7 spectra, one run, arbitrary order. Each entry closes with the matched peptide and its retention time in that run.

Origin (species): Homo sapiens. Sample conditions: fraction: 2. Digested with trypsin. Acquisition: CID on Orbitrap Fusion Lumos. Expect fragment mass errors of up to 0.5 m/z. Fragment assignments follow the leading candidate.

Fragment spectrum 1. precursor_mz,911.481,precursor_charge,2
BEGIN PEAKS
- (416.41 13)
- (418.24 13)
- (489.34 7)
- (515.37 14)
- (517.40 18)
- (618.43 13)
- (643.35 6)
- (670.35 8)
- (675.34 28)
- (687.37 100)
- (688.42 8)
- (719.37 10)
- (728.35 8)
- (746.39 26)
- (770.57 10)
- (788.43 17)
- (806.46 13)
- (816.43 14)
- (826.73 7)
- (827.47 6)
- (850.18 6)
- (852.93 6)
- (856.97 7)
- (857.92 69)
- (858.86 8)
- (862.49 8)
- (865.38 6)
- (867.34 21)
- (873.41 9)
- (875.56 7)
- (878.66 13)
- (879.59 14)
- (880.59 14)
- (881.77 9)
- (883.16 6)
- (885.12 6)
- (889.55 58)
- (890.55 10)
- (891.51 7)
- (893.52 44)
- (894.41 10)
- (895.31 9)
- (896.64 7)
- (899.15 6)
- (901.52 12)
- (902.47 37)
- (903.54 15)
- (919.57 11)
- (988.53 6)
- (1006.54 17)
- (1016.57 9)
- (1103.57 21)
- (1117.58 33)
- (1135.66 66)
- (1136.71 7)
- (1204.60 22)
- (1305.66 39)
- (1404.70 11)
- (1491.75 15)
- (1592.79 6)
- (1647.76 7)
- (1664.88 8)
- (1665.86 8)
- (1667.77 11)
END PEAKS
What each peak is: {"687.37": "y5", "816.43": "y6", "1016.57": "y8", "1103.57": "y9", "1204.60": "y10", "1305.66": "y11", "1404.70": "y12", "1491.75": "y13", "746.39": "y13++", "418.24": "b2", "517.40": "b3", "618.43": "b4", "719.37": "b5", "806.46": "b6", "919.57": "b7", "1006.54": "b8", "1135.66": "b9", "1647.76": "b13", "670.35": "y5-NH3", "788.43": "b6-H2O", "901.52": "b7-H2O", "988.53": "b8-H2O", "1117.58": "b9-H2O", "489.34": "a3", "902.47": "p-H2O++", "688.42": "y5 isotope", "1136.71": "b9 isotope"}
Possible sequences:
* (tmt)-TSVTTSISEPWTQR	99%
Retention time: 74.6 min

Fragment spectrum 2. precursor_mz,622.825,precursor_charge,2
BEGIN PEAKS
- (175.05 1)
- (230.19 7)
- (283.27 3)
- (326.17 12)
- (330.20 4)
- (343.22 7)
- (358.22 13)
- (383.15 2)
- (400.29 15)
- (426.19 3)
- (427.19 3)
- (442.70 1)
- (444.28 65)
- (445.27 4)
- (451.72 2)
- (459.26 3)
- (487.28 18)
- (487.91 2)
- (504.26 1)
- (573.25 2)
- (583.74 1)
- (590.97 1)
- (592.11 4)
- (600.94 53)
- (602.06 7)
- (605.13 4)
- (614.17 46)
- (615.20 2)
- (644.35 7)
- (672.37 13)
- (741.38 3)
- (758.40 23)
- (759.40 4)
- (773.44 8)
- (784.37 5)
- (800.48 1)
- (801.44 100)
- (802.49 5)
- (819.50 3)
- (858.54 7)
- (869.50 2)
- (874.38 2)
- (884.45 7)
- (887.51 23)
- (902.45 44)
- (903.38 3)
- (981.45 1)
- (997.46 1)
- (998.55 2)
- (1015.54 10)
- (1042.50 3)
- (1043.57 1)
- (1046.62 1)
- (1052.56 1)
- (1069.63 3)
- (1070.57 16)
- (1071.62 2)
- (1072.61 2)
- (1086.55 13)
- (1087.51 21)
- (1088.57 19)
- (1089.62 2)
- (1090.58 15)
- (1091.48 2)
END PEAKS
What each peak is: {"343.22": "y3", "444.28": "y4", "758.40": "y7", "887.51": "y8", "358.22": "b1", "487.28": "b2", "672.37": "b4", "801.44": "b5", "902.45": "b6", "1070.57": "b8", "326.17": "y3-NH3", "426.19": "y4-H2O", "427.19": "y4-NH3", "741.38": "y7-NH3", "784.37": "b5-NH3", "884.45": "b6-H2O", "981.45": "b7-H2O", "1052.56": "b8-H2O", "330.20": "a1", "459.26": "a2", "773.44": "a5", "874.38": "a6", "1042.50": "a8", "614.17": "p-H2O++", "445.27": "y4 isotope", "759.40": "y7 isotope", "802.49": "b5 isotope", "903.38": "b6 isotope", "1071.62": "b8 isotope"}
Possible sequences:
* (tmt)-QENAETPAR	99%
Retention time: 11.2 min

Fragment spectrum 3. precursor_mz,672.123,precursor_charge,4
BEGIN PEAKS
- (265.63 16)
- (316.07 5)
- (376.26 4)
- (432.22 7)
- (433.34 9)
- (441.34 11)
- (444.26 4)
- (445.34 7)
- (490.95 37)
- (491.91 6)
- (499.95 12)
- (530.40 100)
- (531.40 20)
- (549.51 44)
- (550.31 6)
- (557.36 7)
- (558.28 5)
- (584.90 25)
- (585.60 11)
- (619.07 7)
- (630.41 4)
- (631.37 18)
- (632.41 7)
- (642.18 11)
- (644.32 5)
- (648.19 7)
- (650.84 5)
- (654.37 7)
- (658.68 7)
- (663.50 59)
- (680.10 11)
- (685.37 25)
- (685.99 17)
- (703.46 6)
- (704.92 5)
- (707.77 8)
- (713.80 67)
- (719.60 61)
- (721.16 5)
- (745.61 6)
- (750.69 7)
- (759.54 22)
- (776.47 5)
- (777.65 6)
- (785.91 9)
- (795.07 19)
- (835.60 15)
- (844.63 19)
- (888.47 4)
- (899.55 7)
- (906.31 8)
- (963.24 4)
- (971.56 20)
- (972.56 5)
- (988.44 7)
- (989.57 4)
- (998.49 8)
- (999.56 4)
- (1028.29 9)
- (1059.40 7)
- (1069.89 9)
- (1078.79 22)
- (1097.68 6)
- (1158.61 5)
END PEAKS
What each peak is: {"376.26": "y1", "433.34": "y2", "530.40": "y3", "265.63": "y3++", "631.37": "y4", "759.54": "y12++", "795.07": "y13++", "844.63": "y14++", "444.26": "b2", "557.36": "b3", "899.55": "b7", "998.49": "b8", "499.95": "b8++", "1097.68": "b9", "549.51": "b9++", "584.90": "b10++", "642.18": "b11++", "685.37": "b12++", "971.56": "b17++", "1028.29": "b18++", "1078.79": "b19++", "785.91": "y13-H2O++", "835.60": "y14-H2O++", "531.40": "y3 isotope", "632.41": "y4 isotope", "999.56": "b8 isotope"}
Possible sequences:
* (tmt)-DVLGPSTVVANSDESQLLTPGK(tmt)	99%
Retention time: 105.2 min

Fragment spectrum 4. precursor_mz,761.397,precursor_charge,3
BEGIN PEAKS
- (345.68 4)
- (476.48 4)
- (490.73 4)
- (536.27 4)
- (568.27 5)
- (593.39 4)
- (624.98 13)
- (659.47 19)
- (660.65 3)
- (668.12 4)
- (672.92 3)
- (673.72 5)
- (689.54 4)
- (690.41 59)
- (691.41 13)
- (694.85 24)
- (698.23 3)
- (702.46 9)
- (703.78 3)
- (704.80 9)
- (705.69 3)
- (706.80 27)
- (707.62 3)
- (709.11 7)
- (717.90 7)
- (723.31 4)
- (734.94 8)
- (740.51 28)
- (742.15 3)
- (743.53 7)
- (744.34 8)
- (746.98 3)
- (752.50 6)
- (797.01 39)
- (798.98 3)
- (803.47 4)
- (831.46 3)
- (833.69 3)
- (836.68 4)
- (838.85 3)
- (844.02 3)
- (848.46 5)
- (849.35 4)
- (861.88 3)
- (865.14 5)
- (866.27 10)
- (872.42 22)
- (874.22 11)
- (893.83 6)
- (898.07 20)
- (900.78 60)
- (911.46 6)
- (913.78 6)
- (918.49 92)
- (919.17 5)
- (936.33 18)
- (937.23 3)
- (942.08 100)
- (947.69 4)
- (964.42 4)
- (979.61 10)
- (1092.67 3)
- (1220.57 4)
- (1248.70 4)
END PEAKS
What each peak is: {"536.27": "y2", "593.39": "y3", "803.47": "y5", "659.47": "y10++", "568.27": "b8++", "1248.70": "b9", "624.98": "b9++", "704.80": "b10++", "740.51": "b11++", "874.22": "b14++", "690.41": "y4 or b4", "797.01": "y12++ or b12++"}
Possible sequences:
* (tmt)-VNC(cam)SQFLGLC(cam)ALPGC(cam)K(tmt)	99%
Retention time: 111.0 min

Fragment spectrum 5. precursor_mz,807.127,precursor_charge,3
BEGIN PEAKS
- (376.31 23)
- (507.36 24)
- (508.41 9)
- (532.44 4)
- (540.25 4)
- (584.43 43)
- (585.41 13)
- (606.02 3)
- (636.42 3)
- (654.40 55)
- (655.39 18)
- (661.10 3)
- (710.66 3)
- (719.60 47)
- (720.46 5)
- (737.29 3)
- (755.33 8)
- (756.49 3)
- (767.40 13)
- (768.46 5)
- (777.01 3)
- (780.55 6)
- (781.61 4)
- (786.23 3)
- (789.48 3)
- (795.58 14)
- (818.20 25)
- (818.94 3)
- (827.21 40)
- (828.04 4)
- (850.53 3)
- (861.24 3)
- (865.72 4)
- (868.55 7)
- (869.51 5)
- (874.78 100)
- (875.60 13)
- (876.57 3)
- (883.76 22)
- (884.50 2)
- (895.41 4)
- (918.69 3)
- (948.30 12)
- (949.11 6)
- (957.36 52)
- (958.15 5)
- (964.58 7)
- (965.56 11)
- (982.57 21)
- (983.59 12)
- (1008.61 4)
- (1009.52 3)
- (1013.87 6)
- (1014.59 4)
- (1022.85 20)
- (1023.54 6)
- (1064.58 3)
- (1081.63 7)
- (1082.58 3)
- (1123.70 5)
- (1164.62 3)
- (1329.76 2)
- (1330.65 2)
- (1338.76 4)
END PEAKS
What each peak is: {"376.31": "y1", "507.36": "y2", "654.40": "y3", "767.40": "y4", "868.55": "y5", "982.57": "y6", "1081.63": "y7", "918.69": "y14++", "584.43": "b4", "780.55": "b6", "1008.61": "b8", "1123.70": "b9", "1338.76": "b11", "719.60": "b12++", "827.21": "b14++", "883.76": "b15++", "957.36": "b16++", "1022.85": "b17++", "636.42": "y3-H2O", "850.53": "y5-H2O", "964.58": "y6-H2O", "965.56": "y6-NH3", "1064.58": "y7-NH3", "818.20": "b14-H2O++", "874.78": "b15-H2O++", "948.30": "b16-H2O++", "508.41": "y2 isotope", "585.41": "b4 isotope", "655.39": "y3 isotope", "768.46": "y4 isotope", "781.61": "b6 isotope", "983.59": "y6 isotope", "1009.52": "b8 isotope", "1082.58": "y7 isotope"}
Possible sequences:
* (tmt)-GIAIPVDLDSQVNTLFMK(tmt)	99%
Retention time: 152.7 min

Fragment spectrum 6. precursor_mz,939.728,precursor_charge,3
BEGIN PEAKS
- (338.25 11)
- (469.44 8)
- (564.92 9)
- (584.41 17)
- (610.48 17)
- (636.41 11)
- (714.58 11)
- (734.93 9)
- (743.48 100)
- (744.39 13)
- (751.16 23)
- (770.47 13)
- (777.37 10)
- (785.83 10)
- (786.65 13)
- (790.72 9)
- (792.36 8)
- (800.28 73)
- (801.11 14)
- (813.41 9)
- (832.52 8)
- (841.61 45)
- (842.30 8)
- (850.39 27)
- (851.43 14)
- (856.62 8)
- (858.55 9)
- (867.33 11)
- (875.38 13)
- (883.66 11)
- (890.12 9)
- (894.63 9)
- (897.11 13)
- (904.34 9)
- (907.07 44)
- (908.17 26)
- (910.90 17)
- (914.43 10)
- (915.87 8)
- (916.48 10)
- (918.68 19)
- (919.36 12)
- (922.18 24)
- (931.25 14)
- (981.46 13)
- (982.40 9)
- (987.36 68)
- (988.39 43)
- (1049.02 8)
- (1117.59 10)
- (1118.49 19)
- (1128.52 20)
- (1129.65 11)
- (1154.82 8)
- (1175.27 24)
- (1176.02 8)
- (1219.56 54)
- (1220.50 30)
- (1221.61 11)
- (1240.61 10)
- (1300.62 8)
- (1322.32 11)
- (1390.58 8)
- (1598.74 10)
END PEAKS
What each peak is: {"338.25": "y2", "469.44": "y3", "584.41": "y4", "770.47": "y5", "987.36": "y7", "1118.49": "y8", "1219.56": "y9", "610.48": "y9++", "919.36": "y15++", "636.41": "b3", "867.33": "b5", "981.46": "b6", "1128.52": "b7", "1300.62": "b9", "743.48": "b11++", "1598.74": "b12", "800.28": "b12++", "915.87": "b14++", "1117.59": "b17++", "1175.27": "b18++", "1240.61": "b19++", "1322.32": "b20++", "841.61": "b13-H2O++", "907.07": "b14-H2O++", "850.39": "b13++ or b5-NH3", "982.40": "b6 isotope", "988.39": "y7 isotope", "1129.65": "b7 isotope", "1220.50": "y9 isotope"}
Possible sequences:
* (tmt)-NYEC(cam)ANFGDQGITMGC(cam)WDMYR	99%
Retention time: 109.7 min

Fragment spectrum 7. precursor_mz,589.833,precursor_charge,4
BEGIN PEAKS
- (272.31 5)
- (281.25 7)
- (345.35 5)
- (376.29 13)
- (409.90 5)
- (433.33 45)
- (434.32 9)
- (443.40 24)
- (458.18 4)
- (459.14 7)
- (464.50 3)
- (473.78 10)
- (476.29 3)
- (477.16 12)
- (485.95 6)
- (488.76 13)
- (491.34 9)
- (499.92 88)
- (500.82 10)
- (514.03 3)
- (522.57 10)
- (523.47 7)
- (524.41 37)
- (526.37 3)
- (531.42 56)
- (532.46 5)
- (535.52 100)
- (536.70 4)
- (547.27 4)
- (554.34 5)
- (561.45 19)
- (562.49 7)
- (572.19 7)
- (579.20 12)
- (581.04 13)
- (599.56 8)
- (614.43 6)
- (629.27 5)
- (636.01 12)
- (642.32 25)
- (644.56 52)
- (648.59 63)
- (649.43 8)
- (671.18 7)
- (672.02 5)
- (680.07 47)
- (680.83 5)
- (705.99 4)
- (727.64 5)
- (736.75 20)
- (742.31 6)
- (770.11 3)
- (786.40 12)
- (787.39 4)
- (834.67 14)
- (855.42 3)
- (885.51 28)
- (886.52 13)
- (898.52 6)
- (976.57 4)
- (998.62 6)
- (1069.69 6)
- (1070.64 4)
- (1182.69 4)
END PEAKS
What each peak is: {"376.29": "y1", "433.33": "y2", "561.45": "y3", "281.25": "y3++", "345.35": "y4++", "409.90": "y5++", "473.78": "y6++", "531.42": "y7++", "644.56": "y9++", "680.07": "y10++", "736.75": "y11++", "786.40": "b5", "885.51": "b6", "998.62": "b7", "499.92": "b7++", "1069.69": "b8", "535.52": "b8++", "1182.69": "b9", "648.59": "b10++", "705.99": "b11++", "770.11": "b12++", "834.67": "b13++", "898.52": "b14++", "524.41": "b3-H2O", "526.37": "b8-H2O++", "443.40": "a2 or b6++", "434.32": "y2 isotope", "562.49": "y3 isotope", "787.39": "b5 isotope", "886.52": "b6 isotope", "1070.64": "b8 isotope"}
Possible sequences:
* (tmt)-IQADEVIAILDQEQQGK(tmt)	99%
Retention time: 131.7 min